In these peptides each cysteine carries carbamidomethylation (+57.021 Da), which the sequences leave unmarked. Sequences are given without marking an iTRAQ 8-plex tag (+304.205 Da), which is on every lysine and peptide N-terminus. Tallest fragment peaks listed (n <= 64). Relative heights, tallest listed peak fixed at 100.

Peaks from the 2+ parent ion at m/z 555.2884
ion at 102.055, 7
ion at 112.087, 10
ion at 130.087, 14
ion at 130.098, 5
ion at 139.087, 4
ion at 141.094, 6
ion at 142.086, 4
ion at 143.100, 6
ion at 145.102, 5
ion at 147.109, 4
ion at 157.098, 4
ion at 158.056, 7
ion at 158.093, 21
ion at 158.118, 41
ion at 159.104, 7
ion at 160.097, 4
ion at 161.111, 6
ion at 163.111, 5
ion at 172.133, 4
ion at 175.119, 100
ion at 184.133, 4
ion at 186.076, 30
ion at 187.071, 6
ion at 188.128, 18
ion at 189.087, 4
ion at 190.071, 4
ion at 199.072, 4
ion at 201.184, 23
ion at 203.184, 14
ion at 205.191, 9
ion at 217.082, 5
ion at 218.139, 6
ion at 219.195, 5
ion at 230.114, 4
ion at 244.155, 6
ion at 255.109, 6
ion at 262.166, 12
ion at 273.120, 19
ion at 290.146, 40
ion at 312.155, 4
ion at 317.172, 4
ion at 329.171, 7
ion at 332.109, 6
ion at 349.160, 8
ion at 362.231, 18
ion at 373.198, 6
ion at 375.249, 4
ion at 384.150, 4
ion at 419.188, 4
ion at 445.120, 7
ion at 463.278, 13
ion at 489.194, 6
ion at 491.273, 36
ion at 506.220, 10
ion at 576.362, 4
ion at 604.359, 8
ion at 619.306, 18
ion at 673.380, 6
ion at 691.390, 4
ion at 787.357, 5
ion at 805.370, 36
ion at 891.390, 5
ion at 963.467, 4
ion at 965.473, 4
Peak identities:
ion	m/z
y1+	175.119
y2+	290.146
b2+	491.273
y1-NH3+	158.093
y2-NH3+	273.120
b1+	362.231
y5+	619.306
a2+	463.278
immonium R-NH3	112.087
y4+	506.220
b3+	604.359
immonium E	102.055
internal SED	332.109
y4-NH3+	489.194
b4-H2O+	673.380
internal SE	217.082
a3+	576.362
internal SE-CO	189.087
y3+	419.188
b4+	691.390
internal SE-H2O	199.072
ID: GELSEDR - very high, 99%
Molecular formula: C38[13C]7H76N13[15N]O18 | Calculated mass: 1108.5667 Da | Intensity explained: 48% | Bonds covered: 6 of 6 | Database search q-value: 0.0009 | Observed mass: 1108.562 Da | Order not fixed by the main ion series: none

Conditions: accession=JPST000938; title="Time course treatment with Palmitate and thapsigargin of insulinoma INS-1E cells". Sample: Rattus rattus. Sample conditions: material: INS-1E insulinoma cells; strain: INS-1E. The protease used was trypsin. The instrument in this experiment was LTQ Orbitrap Velos; ions were fragmented by HCD.